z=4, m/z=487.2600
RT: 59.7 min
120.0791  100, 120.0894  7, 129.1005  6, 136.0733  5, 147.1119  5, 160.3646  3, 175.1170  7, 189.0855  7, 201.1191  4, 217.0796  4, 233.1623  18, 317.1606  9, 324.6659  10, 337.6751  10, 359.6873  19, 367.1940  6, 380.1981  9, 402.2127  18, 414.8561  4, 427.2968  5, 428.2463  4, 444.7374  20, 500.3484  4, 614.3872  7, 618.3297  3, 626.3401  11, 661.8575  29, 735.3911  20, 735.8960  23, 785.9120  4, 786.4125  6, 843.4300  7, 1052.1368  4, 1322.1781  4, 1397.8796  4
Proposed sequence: FLDTFAQDRTHNLIVR (near certain, 99%)
Mods: none
Molecular formula: C87H136N26O25
Precursor error: -3.1 ppm
Cleavages seen: 8 of 15
Observed mass: 1945.011 Da
Fragment matches: 120.08 -> immonium F, 175.12 -> y1, 189.09 -> internal-DT-CO, 217.08 -> internal-DT, 233.16 -> a2, 500.35 -> y4, 614.39 -> y5, 626.34 -> y10++, 661.86 -> y11++, 735.39 -> y12++, 735.90 -> y12++ isotope, 785.91 -> y13++, 786.41 -> y13++ isotope, 843.43 -> y14++

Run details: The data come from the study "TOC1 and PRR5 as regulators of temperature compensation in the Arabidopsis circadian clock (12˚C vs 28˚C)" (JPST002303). This one is from Arabidopsis thaliana. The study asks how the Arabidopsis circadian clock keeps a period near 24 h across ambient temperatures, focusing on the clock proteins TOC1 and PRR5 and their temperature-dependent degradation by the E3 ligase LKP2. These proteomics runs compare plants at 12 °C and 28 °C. Proteins were cut into peptides with trypsin. Mass spectrometer: Orbitrap Exploris 480. Fragmentation method: HCD.